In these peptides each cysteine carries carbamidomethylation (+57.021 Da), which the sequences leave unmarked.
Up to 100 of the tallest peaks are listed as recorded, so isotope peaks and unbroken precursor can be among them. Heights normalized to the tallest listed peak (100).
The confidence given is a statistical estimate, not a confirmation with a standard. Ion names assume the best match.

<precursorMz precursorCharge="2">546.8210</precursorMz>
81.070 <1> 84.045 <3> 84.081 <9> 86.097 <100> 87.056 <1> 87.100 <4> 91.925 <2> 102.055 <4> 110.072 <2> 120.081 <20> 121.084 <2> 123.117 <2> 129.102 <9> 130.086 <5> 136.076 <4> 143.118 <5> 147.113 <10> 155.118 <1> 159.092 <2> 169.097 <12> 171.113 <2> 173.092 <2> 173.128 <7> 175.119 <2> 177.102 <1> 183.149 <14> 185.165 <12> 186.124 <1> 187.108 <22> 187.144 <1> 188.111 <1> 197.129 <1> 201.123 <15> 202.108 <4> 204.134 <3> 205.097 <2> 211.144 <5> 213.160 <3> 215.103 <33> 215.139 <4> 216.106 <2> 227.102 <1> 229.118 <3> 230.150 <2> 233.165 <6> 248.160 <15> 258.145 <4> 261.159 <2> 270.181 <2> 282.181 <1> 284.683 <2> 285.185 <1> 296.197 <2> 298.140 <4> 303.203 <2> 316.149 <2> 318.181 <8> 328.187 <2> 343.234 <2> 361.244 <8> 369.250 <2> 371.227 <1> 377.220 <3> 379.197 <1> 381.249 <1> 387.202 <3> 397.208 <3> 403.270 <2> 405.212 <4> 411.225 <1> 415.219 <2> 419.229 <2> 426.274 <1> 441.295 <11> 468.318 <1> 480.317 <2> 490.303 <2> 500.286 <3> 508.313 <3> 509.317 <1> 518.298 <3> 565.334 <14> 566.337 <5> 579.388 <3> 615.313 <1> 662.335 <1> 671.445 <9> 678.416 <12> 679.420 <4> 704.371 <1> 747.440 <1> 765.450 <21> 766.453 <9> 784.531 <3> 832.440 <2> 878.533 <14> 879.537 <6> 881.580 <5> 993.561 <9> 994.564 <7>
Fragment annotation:
mz,ion
84.081,imm(K-NH3)
86.097,imm(L/I)
87.100,imm(L/I) M+1
120.081,imm(F)
121.084,imm(F) M+1
129.102,y1-H2O
130.086,y1-NH3
143.118,internal-LG-CO
147.113,y1
171.113,internal-LG
173.128,internal-LS-CO
177.102,internal-GF-CO
187.108,a2
187.144,internal-IT-CO
188.111,a2 M+1
197.129,internal-IT-H2O
201.123,internal-LS
205.097,internal-GF
215.103,b2
215.139,internal-IT
216.106,b2 M+1
229.118,internal-DL
230.150,y2-H2O
233.165,internal-FI-CO
248.160,y2
258.145,internal-SLG
261.159,internal-FI
298.140,internal-DLS-H2O
316.149,internal-DLS
318.181,internal-LGF
328.187,b3
343.234,y3-H2O
361.244,y3
371.227,internal-LSLG
397.208,b4-H2O
405.212,internal-SLGF
415.219,b4
419.229,internal-GFIT
490.303,y4-H2O
508.313,y4
509.317,y4 M+1
565.334,y5
566.337,y5 M+1
678.416,y6
679.420,y6 M+1
747.440,y7-H2O
765.450,y7
766.453,y7 M+1
878.533,y8
879.537,y8 M+1
993.561,y9
994.564,y9 M+1
Assignment: VDLSLGFITK
Confidence in the match: very high
Modified residues: none
Elemental formula: C51H85N11O15
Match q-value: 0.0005
Species: Methanothermobacter thermautotrophicus
Order not shown by the fragments: none

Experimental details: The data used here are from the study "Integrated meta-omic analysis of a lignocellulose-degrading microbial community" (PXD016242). The sample: organism: SEM1b microbial consortium (Ruminiclostridium thermocellum, Coprothermobacter proteolyticus, Methanothermobacter thermautotrophicus and others); material: cells from culture; medium: spruce cellulose medium; time: 13 h. For digestion, trypsin was used. These are HCD spectra acquired on Q Exactive.